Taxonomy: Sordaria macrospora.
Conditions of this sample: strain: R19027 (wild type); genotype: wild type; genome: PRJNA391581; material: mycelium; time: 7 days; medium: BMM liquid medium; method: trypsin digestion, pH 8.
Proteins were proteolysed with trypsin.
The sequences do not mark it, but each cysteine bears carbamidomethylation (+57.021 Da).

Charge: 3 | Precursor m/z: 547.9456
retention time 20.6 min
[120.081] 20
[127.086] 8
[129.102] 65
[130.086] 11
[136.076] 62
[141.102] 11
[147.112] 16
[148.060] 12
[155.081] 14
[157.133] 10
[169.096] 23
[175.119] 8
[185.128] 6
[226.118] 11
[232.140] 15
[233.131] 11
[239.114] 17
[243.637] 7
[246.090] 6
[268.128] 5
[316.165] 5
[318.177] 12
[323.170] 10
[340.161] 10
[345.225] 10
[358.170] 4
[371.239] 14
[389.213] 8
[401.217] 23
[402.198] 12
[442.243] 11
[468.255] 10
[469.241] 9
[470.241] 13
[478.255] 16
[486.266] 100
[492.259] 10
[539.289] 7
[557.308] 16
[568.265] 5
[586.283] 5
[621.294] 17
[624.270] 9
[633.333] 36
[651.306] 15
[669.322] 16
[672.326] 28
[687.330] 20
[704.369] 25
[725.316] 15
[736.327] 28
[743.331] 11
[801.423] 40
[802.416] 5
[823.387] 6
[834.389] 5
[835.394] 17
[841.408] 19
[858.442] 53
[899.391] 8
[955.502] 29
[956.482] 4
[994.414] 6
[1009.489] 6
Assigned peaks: 147.112 is y1 +K, 318.177 is y3 +GN, 389.213 is y4 +A, 486.266 is y5 +P, 243.637 is y5^2, 633.333 is y6 +F, 704.369 is y7 +A, 801.423 is y8 +P, 401.217 is y8^2, 858.442 is y9 +G, 955.502 is y10 +P, 478.255 is y10^2, 402.198 is b4, 586.283 is b6 +PS, 687.330 is b7 +T, 841.408 is b9 +PG, 1009.489 is b11 +PA, 129.102 is y1-H2O, 130.086 is y1-NH3, 469.241 is y5-NH3, 169.096 is b2-NH3, 568.265 is b6-H2O, 669.322 is b7-H2O, 823.387 is b9-H2O, 127.086 is internal PG-CO, 155.081 is internal PG, 226.118 is internal GPA, 316.165 is internal PAF, 323.170 is internal PGPA, 470.241 is internal PGPAF, 120.081 is F immonium
Call: GKESPSTPGPAFPAGNK
Posterior probability: 99%
Formula: C72H112N20O24
Calculated mass: 1640.8158 Da
Error: -0.5 ppm
Matched intensity: 60%
Cleavages seen: 11 of 16
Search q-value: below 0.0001
Species: Sordaria macrospora
Precursor neutral mass: 1640.815 Da
Further peaks fit a co-eluting peptide: THTTGSGTYDEM[Oxidation]IGR [z=3] - 175.119 is y1, 232.140 is y2, 239.114 is b2, 340.161 is b3, 345.225 is y3, 492.259 is y4, 736.327 is y6, 743.331 is b8, 899.391 is y7